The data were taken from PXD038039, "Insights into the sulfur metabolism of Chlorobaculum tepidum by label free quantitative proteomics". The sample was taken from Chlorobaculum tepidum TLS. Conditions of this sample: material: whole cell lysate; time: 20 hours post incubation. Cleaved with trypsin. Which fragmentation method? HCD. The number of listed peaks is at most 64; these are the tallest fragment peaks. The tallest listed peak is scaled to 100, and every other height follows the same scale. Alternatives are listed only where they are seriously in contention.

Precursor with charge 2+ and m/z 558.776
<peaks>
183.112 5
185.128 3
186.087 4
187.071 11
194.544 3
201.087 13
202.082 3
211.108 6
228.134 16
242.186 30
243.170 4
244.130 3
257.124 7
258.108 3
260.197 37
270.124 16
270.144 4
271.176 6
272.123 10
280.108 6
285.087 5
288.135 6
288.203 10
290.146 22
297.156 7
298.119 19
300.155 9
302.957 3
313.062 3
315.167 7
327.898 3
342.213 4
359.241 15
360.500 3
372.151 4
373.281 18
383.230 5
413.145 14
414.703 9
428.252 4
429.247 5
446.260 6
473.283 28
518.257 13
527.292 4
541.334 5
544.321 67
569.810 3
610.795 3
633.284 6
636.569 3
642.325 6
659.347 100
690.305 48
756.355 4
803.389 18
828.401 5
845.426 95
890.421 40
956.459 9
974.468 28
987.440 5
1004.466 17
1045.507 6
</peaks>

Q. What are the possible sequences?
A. AAEWDANAIR (confidence 99%)

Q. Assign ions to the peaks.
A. 288.203 is y(2)+, 359.241 is y(3)+, 473.283 is y(4)+, 544.321 is y(5)+, 659.347 is y(6)+, 845.426 is y(7)+, 974.468 is y(8)+, 1045.507 is y(9)+, 272.123 is b(3)+, 271.176 is y(2)-NH3+, 342.213 is y(3)-NH3+, 527.292 is y(5)-NH3+, 642.325 is y(6)-NH3+, 828.401 is y(7)-NH3+, 414.703 is y(7)-NH3++, 956.459 is y(8)-H2O+, 244.130 is a(3)+, 185.128 is int. AI, 186.087 is int. AN, 187.071 is int. DA, 201.087 is int. AE, 257.124 is int. ANA, 372.151 is int. DANA
Probable second peptide in the scan: INSLGDLDDR, 2+, precursor 559.28. Ions: 228.134 is b(2)+, 290.146 is y(2)+, 315.167 is b(3)+, 428.252 is b(4)+, 518.257 is y(4)+, 633.284 is y(5)+, 690.305 is y(6)+, 803.389 is y(7)+, 890.421 is y(8)+, 1004.466 is y(9)+